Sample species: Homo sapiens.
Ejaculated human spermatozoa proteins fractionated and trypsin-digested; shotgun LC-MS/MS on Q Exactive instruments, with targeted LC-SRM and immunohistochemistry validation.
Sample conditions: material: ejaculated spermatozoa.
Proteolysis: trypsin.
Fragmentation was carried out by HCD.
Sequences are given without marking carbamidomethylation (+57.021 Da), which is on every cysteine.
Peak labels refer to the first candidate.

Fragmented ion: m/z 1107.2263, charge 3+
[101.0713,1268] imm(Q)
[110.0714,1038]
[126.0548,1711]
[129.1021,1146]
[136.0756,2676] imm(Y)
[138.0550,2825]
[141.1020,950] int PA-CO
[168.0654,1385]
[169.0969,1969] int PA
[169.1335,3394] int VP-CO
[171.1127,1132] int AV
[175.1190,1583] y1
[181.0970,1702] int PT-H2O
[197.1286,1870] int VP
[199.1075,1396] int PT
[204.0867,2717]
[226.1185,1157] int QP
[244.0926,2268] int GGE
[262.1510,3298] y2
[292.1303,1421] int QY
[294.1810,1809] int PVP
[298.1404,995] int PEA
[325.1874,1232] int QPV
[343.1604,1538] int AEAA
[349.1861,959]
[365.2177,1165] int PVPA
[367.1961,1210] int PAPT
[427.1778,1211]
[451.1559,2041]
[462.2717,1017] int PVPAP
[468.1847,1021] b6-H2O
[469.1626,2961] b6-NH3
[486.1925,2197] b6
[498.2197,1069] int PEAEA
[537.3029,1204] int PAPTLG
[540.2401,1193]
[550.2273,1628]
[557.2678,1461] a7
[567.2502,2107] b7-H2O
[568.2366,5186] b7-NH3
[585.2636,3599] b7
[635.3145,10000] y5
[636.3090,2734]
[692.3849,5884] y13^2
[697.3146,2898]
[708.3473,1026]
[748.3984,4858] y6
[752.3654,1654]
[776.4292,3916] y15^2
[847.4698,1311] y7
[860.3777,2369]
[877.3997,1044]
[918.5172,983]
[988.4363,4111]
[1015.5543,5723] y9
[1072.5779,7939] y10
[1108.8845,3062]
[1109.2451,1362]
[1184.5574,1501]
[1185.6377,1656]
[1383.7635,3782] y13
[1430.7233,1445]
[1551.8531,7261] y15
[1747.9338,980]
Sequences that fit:
1. NGGEGAVPEAEAAQYQPVPAPTLGPAVIPEFSR	high
Modifications: none | Elemental formula: C148H227N39O48 | Theoretical neutral mass: 3318.6521 Da | Precursor mass error: +1.5 ppm | Species: Homo sapiens | Measured neutral mass: 3318.657 Da